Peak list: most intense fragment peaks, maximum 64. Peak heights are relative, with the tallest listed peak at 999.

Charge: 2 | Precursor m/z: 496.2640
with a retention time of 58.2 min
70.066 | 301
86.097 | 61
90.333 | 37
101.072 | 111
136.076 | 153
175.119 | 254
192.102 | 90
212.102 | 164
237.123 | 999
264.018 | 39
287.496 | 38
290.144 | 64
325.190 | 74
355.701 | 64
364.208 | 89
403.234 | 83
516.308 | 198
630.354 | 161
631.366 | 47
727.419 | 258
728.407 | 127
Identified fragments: 175.119 y1, 290.144 y2, 403.234 y3, 516.308 y4, 630.354 y5, 727.419 y6, 364.208 y6^2, 355.701 y6-NH3^2, 237.123 a2, 212.102 PN internal, 70.066 immonium P, 86.097 immonium L/I, 136.076 immonium Y
Proposed peptides: {"TYPNLLDR": 0.99}
Neutral mass: 990.513 Da | Residues the ladder does not order: T1-Y2

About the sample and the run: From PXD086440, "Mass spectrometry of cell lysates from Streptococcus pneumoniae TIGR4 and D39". The study's record names Streptococcus pneumoniae TIGR4 and Streptococcus pneumoniae D39. Digestion protease: trypsin. The instrument was Q Exactive HF.